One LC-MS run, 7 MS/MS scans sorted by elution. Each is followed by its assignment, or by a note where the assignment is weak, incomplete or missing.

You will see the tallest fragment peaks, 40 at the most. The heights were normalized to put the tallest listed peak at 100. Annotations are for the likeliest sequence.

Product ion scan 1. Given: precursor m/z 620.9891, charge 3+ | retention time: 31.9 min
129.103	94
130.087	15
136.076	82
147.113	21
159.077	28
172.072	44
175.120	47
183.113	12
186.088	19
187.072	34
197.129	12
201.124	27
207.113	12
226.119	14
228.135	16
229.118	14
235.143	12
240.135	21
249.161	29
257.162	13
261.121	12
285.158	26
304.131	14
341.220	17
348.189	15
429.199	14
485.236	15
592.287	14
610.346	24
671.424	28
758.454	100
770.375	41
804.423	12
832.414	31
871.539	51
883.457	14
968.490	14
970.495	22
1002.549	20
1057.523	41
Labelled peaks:
mz,ion
175.120,y1 +R
610.346,y6
770.375,y7 +C[Carbamidomethyl]
883.457,y8 +I
970.495,y9 +S
1057.523,y10 +S
172.072,b2 +GN
285.158,b3 +I
804.423,b8
257.162,a3
136.076,imm(Y)
Matches:
1) GNIVYASVSSIC[Carbamidomethyl]GAAVHR (confidence 90%)

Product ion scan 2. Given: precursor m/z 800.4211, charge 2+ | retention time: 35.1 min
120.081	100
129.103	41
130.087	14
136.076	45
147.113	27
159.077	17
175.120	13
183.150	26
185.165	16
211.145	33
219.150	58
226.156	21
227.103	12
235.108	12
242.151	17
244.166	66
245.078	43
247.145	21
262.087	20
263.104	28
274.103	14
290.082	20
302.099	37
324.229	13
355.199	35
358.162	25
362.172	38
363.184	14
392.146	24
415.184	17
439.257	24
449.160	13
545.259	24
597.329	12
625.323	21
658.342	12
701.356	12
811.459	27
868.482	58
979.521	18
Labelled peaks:
mz,ion
147.113,y1 +K
244.166,y2 +P
545.259,y4 +D[Carbamidomethyl]E
658.342,y5 +I
868.482,y7 +PL
247.145,b2 +VF
362.172,b3 +D
129.103,y1-H2O
130.087,y1-NH3
226.156,y2-H2O
355.199,y3-H2O
979.521,y8-NH3
219.150,a2
183.150,int(PL-CO)
211.145,int(PL)
227.103,int(EP)
235.108,int(FD-CO)
242.151,int(LQ)
245.078,int(DE)
263.104,int(FD)
274.103,int(D[Carbamidomethyl]E-CO)
302.099,int(D[Carbamidomethyl]E)
324.229,int(PLI)
358.162,int(DEL)
392.146,int(FDE)
415.184,int(ID[Carbamidomethyl]E)
625.323,int(PLID[Carbamidomethyl]E)
120.081,imm(F)
Matches:
1) VFDELQPLID[Carbamidomethyl]EPK (confidence 65%)
2) VFDELQPLIDE[Carbamidomethyl]PK (confidence 10%)
Same sequence; the site is what is uncertain.

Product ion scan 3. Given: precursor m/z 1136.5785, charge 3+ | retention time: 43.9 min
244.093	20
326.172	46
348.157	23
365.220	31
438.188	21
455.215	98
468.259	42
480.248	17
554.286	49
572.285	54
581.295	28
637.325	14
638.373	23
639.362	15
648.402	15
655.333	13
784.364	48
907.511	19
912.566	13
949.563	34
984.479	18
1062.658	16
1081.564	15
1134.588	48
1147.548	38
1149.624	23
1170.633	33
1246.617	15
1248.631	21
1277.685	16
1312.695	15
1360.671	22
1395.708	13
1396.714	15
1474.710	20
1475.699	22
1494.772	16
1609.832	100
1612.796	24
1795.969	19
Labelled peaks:
mz,ion
572.285,y4
784.364,y6 +PD
984.479,y8 +TV
1147.548,y9 +Y
1246.617,y10 +V
1360.671,y11 +N
1475.699,y12 +N[Deamidated]
468.259,b4
638.373,b6 +GL
907.511,b9 +PTA
1149.624,b11 +LE
1277.685,b12 +Q
639.362,b12^2
1795.969,b16
1081.564,b19^2 +HN[Deamidated]N
1312.695,b23^2
554.286,y4-H2O
480.248,int(PDGLP)
581.295,int(PDGLPT)
Matches:
1) RVPDGLPTALEQLYLEHN[Deamidated]NVYTVPDSYFR (confidence 65%)
2) RVPDGLPTALEQLYLEHNNVYTVPDSYFR selected as M+1 (confidence 10%)
3) RVPDGLPTALEQLYLEHNN[Deamidated]VYTVPDSYFR (confidence 10%)
Either deamidation, or the instrument picked a heavier isotope.
From protein: Fibromodulin (FMOD, A0A286X7T9); Protein's organism: Cavia porcellus

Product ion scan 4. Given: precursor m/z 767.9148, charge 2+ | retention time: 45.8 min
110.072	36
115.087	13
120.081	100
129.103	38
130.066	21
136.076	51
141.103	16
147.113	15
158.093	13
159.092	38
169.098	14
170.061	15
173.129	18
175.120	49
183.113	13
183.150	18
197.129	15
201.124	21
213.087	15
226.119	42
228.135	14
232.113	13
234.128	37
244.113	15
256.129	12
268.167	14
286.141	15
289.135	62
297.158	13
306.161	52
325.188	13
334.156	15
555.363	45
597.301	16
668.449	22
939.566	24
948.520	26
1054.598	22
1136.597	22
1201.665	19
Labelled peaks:
mz,ion
175.120,y1 +R
555.363,y5
668.449,y6 +L
939.566,y9 +GDV
1054.598,y10 +N[Deamidated]
1201.665,y11 +F
334.156,b2 +WF
158.093,y1-NH3
306.161,a2
268.167,int(PVA)
120.081,imm(F)
159.092,imm(W)
Matches:
1) WFFN[Deamidated]GDVLPVALR (confidence 75%)

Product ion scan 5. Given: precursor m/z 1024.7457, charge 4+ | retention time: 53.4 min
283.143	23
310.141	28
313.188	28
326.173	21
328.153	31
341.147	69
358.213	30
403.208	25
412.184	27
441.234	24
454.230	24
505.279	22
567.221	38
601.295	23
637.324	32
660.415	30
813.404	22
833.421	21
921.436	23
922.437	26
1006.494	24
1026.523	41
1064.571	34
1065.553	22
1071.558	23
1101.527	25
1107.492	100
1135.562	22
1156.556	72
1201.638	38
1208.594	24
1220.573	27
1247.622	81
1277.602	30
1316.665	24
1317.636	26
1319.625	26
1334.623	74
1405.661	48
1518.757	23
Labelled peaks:
mz,ion
567.221,y5
921.436,y8 +RPT
1107.492,y10 +GE
1220.573,y11 +I
1277.602,y12 +G
1334.623,y13 +G
1405.661,y14 +A
1518.757,y15 +L
1208.594,b35^3
313.188,int(QLA)
922.437,y8+i
Matches:
1) VYAEADSQENADSLAHEVSLAVFQLAGGIGERPTPSFC[Carbamidomethyl]G selected as M+3 (confidence 45%)
2) VYAEADSQEN[Deamidated]ADSLAHEVSLAVFQLAGGIGERPTPSFC[Carbamidomethyl]G selected as M+2 (confidence 10%)
Either deamidation, or the instrument picked a heavier isotope.

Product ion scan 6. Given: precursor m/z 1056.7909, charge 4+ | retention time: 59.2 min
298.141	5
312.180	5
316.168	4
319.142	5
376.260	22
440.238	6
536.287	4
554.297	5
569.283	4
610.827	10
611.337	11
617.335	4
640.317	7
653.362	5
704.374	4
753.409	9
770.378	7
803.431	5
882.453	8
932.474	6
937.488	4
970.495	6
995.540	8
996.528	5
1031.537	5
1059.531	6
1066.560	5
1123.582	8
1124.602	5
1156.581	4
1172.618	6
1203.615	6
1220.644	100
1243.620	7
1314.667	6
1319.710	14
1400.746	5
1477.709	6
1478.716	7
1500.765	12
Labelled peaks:
mz,ion
312.180,y2 +HR
440.238,y3 +Q
569.283,y4 +E
640.317,y5 +A
753.409,y6 +L
882.453,y7 +E
995.540,y8 +L
1066.560,y9 +A
1123.582,y10 +G
1220.644,y11 +P
610.827,y11^2
1319.710,y12 +V
932.474,b9
1031.537,b10 +V
1203.615,y11-NH3
298.141,b3-H2O
554.297,int(PQNTL)
617.335,int(PSTLFA)
653.362,int(PQNTLV)
Matches:
1) EVSPSTLFAVASILEGC[Carbamidomethyl]AFLN[Deamidated]GSPQNTLVPGALELAEQHR (confidence 40%)
2) EVSPSTLFAVASILEGC[Carbamidomethyl]AFLNGSPQN[Deamidated]TLVPGALELAEQHR (confidence 35%)
3) EVSPSTLFAVASILEGC[Carbamidomethyl]AFLNGSPQ[Deamidated]NTLVPGALELAEQHR (confidence 10%)
From protein: Inositol-3-phosphate synthase 1 (ISYNA1, H0W4J0); Protein's organism: Cavia porcellus

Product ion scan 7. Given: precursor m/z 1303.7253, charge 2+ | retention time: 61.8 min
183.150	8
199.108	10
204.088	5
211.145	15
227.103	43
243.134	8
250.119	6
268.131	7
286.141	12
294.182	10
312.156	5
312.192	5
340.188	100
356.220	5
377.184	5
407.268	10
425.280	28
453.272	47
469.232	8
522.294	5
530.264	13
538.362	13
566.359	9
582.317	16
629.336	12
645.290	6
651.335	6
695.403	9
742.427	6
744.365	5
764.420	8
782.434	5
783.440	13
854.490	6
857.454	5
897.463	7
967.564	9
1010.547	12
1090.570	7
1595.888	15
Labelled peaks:
mz,ion
294.182,y2 +FK
407.268,y3 +L
783.440,y6 +NYV
854.490,y7 +A
967.564,y8 +L
1595.888,y14
211.145,b2 +IP
340.188,b3 +E
453.272,b4 +L
566.359,b5 +I
695.403,b6 +E
782.434,b7 +S
1010.547,b9 +LD
764.420,b7-H2O
183.150,a2
312.192,a3
425.280,a4
538.362,a5
199.108,int(PE-CO)
227.103,int(PE)
243.134,int(EL)
268.131,int(PST-H2O)
286.141,int(PST)
356.220,int(ELI)
377.184,int(NYV)
530.264,int(PSTML)
582.317,int(PELIE)
629.336,int(PSTMLV)
Matches:
1) IPELIESLDPSTMLVLANYVLFK selected as M+1 (confidence 99%)
From protein: Serpin family A member 3 (SERPINA3, H0WD53); Protein's organism: Cavia porcellus

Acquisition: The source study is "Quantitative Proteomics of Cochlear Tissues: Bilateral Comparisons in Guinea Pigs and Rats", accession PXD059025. The study covers Rattus norvegicus and Cavia porcellus. Whole cochlear tissue from healthy guinea pigs and rats was profiled by label-free proteomics to build a cochlear proteome for each species and to compare protein expression between left and right ears. Proteins were separated by SDS-PAGE and gel slices analysed separately; only a subset of gel-slice runs from one animal per species is present here. Proteins were cut into peptides with trypsin. Precursors were fragmented using HCD; instrument: Q Exactive.